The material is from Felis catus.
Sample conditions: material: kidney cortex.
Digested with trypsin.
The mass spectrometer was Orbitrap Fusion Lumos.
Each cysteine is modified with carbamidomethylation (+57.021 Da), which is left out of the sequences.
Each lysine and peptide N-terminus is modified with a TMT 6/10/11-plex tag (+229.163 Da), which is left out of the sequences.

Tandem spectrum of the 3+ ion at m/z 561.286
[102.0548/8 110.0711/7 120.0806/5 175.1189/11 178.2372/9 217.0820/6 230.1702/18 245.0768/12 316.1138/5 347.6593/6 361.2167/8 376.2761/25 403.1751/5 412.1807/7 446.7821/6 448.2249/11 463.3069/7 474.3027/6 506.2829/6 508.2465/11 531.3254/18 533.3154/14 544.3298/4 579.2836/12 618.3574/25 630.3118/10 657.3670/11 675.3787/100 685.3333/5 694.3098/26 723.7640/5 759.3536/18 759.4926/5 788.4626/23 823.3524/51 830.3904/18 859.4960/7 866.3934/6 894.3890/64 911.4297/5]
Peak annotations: y1+ +R at 175.1189 | y4+ +LVS at 474.3027 | y5+ +G at 531.3254 | y6+ +S at 618.3574 | y7+ +G at 675.3787 | y8+ +L at 788.4626 | y9+ +A at 859.4960 | b2+ +MM(ox) at 508.2465 | b3+ +A at 579.2836 | b4+ +D at 694.3098 | b5+ +E at 823.3524 | b6+ +A at 894.3890 | y7-H2O+ at 657.3670 | b4-CH4SO+ at 630.3118 | b5-CH4SO+ at 759.3536 | b6-CH4SO+ at 830.3904 | a6+ at 866.3934 | internal-DE-CO at 217.0820 | internal-DE at 245.0768 | internal-ADE at 316.1138 | imm(E) at 102.0548 | whole tag at 230.1702
Putative peptide: MM(ox)ADEALGSGLVSR [low]; or M(ox)MADEALGSGLVSR [low]
Positional isomers that this scan does not fully resolve.
From protein: Enoyl-CoA hydratase 1 (ECH1, A0ABI8AAK7) | Residues: 224-237